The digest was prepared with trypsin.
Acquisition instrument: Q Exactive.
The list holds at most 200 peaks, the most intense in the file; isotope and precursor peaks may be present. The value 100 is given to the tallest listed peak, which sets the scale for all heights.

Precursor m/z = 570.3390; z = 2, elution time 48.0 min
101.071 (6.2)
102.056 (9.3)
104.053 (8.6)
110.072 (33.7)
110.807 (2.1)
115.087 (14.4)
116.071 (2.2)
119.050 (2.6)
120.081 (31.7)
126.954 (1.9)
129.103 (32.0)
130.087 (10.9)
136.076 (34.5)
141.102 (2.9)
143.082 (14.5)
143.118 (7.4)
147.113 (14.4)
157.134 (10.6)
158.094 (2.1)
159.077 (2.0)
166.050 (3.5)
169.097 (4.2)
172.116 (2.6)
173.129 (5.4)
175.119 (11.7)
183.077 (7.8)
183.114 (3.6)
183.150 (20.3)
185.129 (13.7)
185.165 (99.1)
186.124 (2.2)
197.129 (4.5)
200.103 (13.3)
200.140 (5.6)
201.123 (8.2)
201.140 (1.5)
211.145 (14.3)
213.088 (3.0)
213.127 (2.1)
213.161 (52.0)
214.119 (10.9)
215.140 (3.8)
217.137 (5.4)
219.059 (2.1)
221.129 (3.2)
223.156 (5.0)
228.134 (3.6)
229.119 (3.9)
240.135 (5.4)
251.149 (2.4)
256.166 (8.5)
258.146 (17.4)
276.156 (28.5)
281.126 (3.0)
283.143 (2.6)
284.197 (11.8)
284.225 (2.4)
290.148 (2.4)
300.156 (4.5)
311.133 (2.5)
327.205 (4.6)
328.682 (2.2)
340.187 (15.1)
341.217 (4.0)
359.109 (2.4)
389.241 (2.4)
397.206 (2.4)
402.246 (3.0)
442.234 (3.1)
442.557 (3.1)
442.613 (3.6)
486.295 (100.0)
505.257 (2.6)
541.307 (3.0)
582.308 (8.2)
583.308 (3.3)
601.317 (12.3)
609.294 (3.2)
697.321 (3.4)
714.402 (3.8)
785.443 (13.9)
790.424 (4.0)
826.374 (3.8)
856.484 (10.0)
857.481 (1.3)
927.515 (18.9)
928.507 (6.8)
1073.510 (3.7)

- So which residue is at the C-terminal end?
  Lysine, symbol K.

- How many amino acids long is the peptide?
  11 residues long.

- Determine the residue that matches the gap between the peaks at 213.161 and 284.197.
  The spacing of 71.036 matches alanine (A), whose residue mass is 71.037.

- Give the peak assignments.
  147.113 y1 +K, 276.156 y2 +E, 389.241 y3 +I, 486.295 y4 +P, 601.317 y5 +D, 714.402 y6 +L, 785.443 y7 +A, 856.484 y8 +A, 927.515 y9 +A, 213.161 b2 +VL, 284.197 b3 +A, 129.103 y1-H2O, 130.087 y1-NH3, 258.146 y2-H2O, 185.165 a2, 115.087 int. AA-CO, 143.082 int. AA, 157.134 int. LA-CO, 183.150 int. PI-CO, 185.129 int. LA, 201.123 int. LD-CO, 211.145 int. PI, 213.088 int. DP, 214.119 int. AAA, 229.119 int. LD, 256.166 int. LAA, 300.156 int. ALD, 327.205 int. LAAA, 340.187 int. PIE, 102.056 imm. E, 857.481 y8 13C

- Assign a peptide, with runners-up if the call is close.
  VLAAALDPIEK 99%

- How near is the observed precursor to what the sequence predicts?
  By calculation the m/z is 570.3372, which means an error of +3.2 ppm.

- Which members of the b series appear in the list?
  b2 and b3.

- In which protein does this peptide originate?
  AmmeMemoRadiSam system radical SAM enzyme (amrS, A0A0B7GXE0, Treponema phagedenis), residues 49 to 59.